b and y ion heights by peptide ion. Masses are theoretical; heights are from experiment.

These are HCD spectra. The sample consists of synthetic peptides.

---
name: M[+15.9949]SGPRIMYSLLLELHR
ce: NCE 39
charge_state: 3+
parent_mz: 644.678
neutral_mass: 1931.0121
peak_mz: [156.593, 175.119, 235.075, 273.129, 292.096, 312.178, 329.671, 334.198, 395.191, 425.262, 520.239, 545.250, 554.305, 658.334, 667.389, 780.473, 789.375, 849.480, 892.996, 893.557, 952.438, 980.589, 1039.470, 1143.652, 1152.554]
intensity: [4.0, 77.0, 9.0, 4.0, 4.0, 18.0, 10.0, 4.0, 4.0, 41.0, 8.0, 5.0, 63.0, 7.0, 100.0, 61.0, 20.0, 4.0, 5.0, 11.0, 11.0, 11.0, 27.0, 5.0, 15.0]
ann: ["y2^2+", "y1", "b2", "b5^2+", "b3", "y2", "b6^2+", "y5^2+", "b7^2+", "y3", "b9^2+", "b5", "y4", "b6", "y5", "y6", "b7", "y14^2+", "y15^2+", "y7", "b8", "y8", "b9", "y9", "b10"]

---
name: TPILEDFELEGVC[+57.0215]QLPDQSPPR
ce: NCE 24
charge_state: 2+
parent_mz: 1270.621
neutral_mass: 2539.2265
peak_mz: [369.224, 456.257, 554.318, 796.395, 816.414, 909.479, 945.456, 1037.537, 1058.540, 1115.028, 1187.583, 1197.568, 1244.604, 1296.636, 1343.673, 1353.658, 1482.701, 1595.785, 1631.762, 1724.827, 1744.846, 1871.896]
intensity: [41.0, 13.0, 5.0, 100.0, 7.0, 19.0, 19.0, 9.0, 21.0, 7.0, 24.0, 47.0, 11.0, 7.0, 21.0, 34.0, 22.0, 14.0, 10.0, 8.0, 33.0, 5.0]
ann: ["y3", "y4", "b5", "y7", "b7", "y8", "b8", "y9", "b9", "y19^2+", "b10", "y10", "b11", "y11", "b12", "y12", "y13", "y14", "b14", "y15", "b15", "y16"]

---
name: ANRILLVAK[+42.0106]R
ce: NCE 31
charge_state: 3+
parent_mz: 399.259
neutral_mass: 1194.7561
peak_mz: [171.598, 175.119, 208.634, 228.140, 258.169, 284.682, 341.224, 342.188, 345.224, 416.262, 455.272, 515.330, 562.867, 568.357, 628.414, 681.441, 741.498]
intensity: [1.0, 26.0, 1.0, 4.0, 3.0, 2.0, 4.0, 24.0, 15.0, 100.0, 27.0, 80.0, 3.0, 60.0, 29.0, 42.0, 4.0]
ann: ["b3^2+", "y1", "y3^2+", "b4^2+", "y4^2+", "b5^2+", "b6^2+", "b3", "y2", "y3", "b4", "y4", "y9^2+", "b5", "y5", "b6", "y6"]

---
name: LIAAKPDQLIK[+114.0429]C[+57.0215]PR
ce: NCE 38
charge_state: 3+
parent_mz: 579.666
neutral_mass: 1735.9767
peak_mz: [175.119, 227.175, 272.172, 298.213, 337.674, 369.250, 394.216, 419.245, 432.202, 572.301, 620.827, 674.340, 684.874, 709.424, 720.393, 755.912, 787.424, 812.454, 837.483, 900.508, 950.567, 1028.567, 1143.594, 1240.647]
intensity: [7.0, 22.0, 19.0, 6.0, 2.0, 2.0, 3.0, 3.0, 29.0, 1.0, 15.0, 71.0, 16.0, 1.0, 4.0, 11.0, 45.0, 1.0, 9.0, 23.0, 2.0, 28.0, 12.0, 100.0]
ann: ["y1", "b2", "y2", "b3", "y4^2+", "b4", "y5^2+", "b8^2+", "y3", "y8^2+", "y9^2+", "y4", "y10^2+", "b7", "y11^2+", "y12^2+", "y5", "y13^2+", "b8", "y6", "b9", "y7", "y8", "y9"]

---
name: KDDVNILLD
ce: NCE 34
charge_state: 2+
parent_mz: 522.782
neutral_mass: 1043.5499
peak_mz: [134.045, 244.129, 247.129, 286.637, 343.179, 359.156, 360.213, 399.721, 458.225, 572.267, 685.352, 798.436, 911.520]
intensity: [27.0, 7.0, 100.0, 7.0, 10.0, 6.0, 3.0, 3.0, 8.0, 36.0, 89.0, 45.0, 2.0]
ann: ["y1", "b2", "y2", "b5^2+", "b6^2+", "b3", "y3", "b7^2+", "b4", "b5", "b6", "b7", "b8"]

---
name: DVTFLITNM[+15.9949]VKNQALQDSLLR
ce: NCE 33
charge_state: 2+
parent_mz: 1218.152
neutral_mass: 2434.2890
peak_mz: [175.119, 215.103, 288.203, 316.150, 463.219, 488.319, 576.303, 603.346, 689.387, 731.405, 766.417, 790.435, 823.438, 844.489, 873.962, 915.526, 930.504, 987.046, 1043.584, 1051.513, 1060.580, 1157.627, 1285.722, 1384.791, 1531.826, 1645.869, 1746.917, 1860.001]
intensity: [34.6, 23.1, 11.5, 73.1, 69.2, 100.0, 90.4, 26.9, 21.2, 26.9, 11.5, 9.6, 15.4, 30.8, 17.3, 40.4, 21.2, 9.6, 26.9, 13.5, 7.7, 90.4, 75.0, 32.7, 13.5, 21.2, 25.0, 15.4]
ann: ["y1", "b2", "y2", "b3", "b4", "y4", "b5", "y5", "b6", "y6", "y13^2+", "b7", "y14^2+", "y7", "y15^2+", "y8", "y16^2+", "y17^2+", "y9", "b9", "y18^2+", "y10", "y11", "y12", "y13", "y14", "y15", "y16"]

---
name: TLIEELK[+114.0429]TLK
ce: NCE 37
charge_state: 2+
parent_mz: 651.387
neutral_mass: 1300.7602
peak_mz: [147.113, 215.139, 260.197, 328.223, 361.245, 457.266, 586.308, 603.382, 699.392, 716.466, 845.509, 941.530, 974.552, 1087.636]
intensity: [16.0, 100.0, 7.0, 6.0, 20.0, 17.0, 5.0, 29.0, 3.0, 26.0, 45.0, 5.0, 77.0, 59.0]
ann: ["y1", "b2", "y2", "b3", "y3", "b4", "b5", "y4", "b6", "y5", "y6", "b7", "y7", "y8"]

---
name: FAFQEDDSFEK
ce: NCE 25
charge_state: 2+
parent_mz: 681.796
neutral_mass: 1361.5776
peak_mz: [147.113, 219.113, 276.155, 366.181, 423.224, 494.240, 499.209, 510.256, 572.743, 608.262, 623.282, 625.283, 738.309, 740.310, 853.336, 869.352, 997.411, 1144.479, 1215.516]
intensity: [9.0, 80.0, 7.0, 17.0, 5.0, 9.0, 13.0, 13.0, 100.0, 6.0, 6.0, 12.0, 2.0, 33.0, 2.0, 96.0, 60.0, 74.0, 20.0]
ann: ["y1", "b2", "y2", "b3", "y3", "b4", "y8^2+", "y4", "y9^2+", "y10^2+", "b5", "y5", "b6", "y6", "b7", "y7", "y8", "y9", "y10"]

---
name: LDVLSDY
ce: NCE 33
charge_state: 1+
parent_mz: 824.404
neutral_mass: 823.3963
peak_mz: [182.081, 229.118, 297.108, 328.187, 384.140, 441.271, 497.224, 528.303, 643.330]
intensity: [14.0, 46.0, 16.0, 100.0, 8.0, 6.0, 4.0, 3.0, 2.0]
ann: ["y1", "b2", "y2", "b3", "y3", "b4", "y4", "b5", "b6"]

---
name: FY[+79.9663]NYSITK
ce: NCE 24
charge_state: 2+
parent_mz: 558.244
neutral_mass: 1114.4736
peak_mz: [147.113, 248.160, 361.245, 391.105, 448.277, 505.148, 611.340, 668.212, 725.383, 755.244, 868.328, 968.412]
intensity: [33.0, 64.0, 13.0, 71.0, 35.0, 37.0, 29.0, 19.0, 100.0, 9.0, 7.0, 66.0]
ann: ["y1", "y2", "y3", "b2", "y4", "b3", "y5", "b4", "y6", "b5", "b6", "y7"]

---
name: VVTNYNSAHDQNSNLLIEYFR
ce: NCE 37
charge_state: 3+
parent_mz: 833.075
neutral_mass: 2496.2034
peak_mz: [175.119, 199.144, 300.192, 322.187, 414.235, 485.251, 577.298, 614.293, 672.302, 727.377, 824.908, 840.461, 860.426, 903.942, 953.545, 960.964, 1042.495, 1067.588, 1099.517, 1101.496, 1150.041, 1154.620, 1268.663, 1396.722, 1511.749, 1544.672, 1648.808, 1719.845, 1806.877]
intensity: [50.0, 87.0, 11.0, 22.0, 2.0, 69.0, 2.0, 90.0, 4.0, 100.0, 20.0, 79.0, 3.0, 6.0, 23.0, 6.0, 4.0, 20.0, 2.0, 1.0, 6.0, 24.0, 22.0, 25.0, 32.0, 1.0, 14.0, 5.0, 3.0]
ann: ["y1", "b2", "b3", "y2", "b4", "y3", "b5", "y4", "b12^2+", "y5", "y13^2+", "y6", "y14^2+", "y15^2+", "y7", "y16^2+", "y17^2+", "y8", "y18^2+", "b10", "y19^2+", "y9", "y10", "y11", "y12", "b14", "y13", "y14", "y15"]